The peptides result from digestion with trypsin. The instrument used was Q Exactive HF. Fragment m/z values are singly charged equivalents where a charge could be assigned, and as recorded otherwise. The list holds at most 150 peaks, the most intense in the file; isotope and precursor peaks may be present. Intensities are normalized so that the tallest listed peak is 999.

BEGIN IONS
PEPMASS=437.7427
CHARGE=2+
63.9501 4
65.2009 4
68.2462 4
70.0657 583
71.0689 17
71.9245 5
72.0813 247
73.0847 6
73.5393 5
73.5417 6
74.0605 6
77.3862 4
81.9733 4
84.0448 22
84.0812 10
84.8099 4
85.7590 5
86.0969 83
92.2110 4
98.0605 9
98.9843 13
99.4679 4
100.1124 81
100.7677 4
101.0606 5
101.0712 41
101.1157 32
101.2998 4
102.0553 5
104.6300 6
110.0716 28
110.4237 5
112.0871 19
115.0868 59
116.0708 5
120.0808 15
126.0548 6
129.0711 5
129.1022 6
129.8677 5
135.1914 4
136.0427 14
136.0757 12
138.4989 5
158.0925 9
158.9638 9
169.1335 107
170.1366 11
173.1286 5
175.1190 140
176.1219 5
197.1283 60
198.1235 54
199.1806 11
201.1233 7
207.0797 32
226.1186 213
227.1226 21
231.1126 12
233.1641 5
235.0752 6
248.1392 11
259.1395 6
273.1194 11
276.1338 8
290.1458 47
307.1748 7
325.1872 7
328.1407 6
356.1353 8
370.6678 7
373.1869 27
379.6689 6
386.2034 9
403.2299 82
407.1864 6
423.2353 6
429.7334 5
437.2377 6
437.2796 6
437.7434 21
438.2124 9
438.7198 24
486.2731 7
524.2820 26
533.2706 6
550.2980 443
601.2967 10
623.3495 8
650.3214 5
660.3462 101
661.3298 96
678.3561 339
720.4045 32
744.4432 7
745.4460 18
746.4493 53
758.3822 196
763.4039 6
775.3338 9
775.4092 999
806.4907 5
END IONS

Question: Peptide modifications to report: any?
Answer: No, none.

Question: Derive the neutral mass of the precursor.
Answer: 873.471 Da, found by subtracting 1.00728 from the m/z and multiplying the difference by 2.

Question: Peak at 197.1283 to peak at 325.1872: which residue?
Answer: The residue matching the gap of 128.0589 is glutamine (Q), residue mass 128.0586.

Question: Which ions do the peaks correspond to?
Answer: y1+ 175.1190, y2+ 290.1458, y3+ 403.2299, y4+ 550.2980, y5+ 678.3561, y6+ 775.4092, b2+ 197.1283, b3+ 325.1872, y1-NH3+ 158.0925, y2-NH3+ 273.1194, y3-NH3+ 386.2034, y4-NH3+ 533.2706, y5-H2O+ 660.3462, y5-NH3+ 661.3298, y6-NH3+ 758.3822, b3-H2O+ 307.1748, a2+ 169.1335, prec++ 437.7434, PQ-CO internal 198.1235, PQ internal 226.1186, QF-CO internal 248.1392, QF internal 276.1338, PQF internal 373.1869, PQFI internal 486.2731, PQFID internal 601.2967, Imm-P 70.0657, Imm-V 72.0813, Imm-Q-NH3 84.0448, Imm-L/I 86.0969, Imm-Q 101.0712, Imm-R-NH3 112.0871, Imm-F 120.0808, Imm-P isotope 71.0689, Imm-V isotope 73.0847, a2+ isotope 170.1366, y1+ isotope 176.1219, PQ internal isotope 227.1226

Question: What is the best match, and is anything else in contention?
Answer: VPQFIDR
Confidence in the match: firm, 99%
Close rivals: none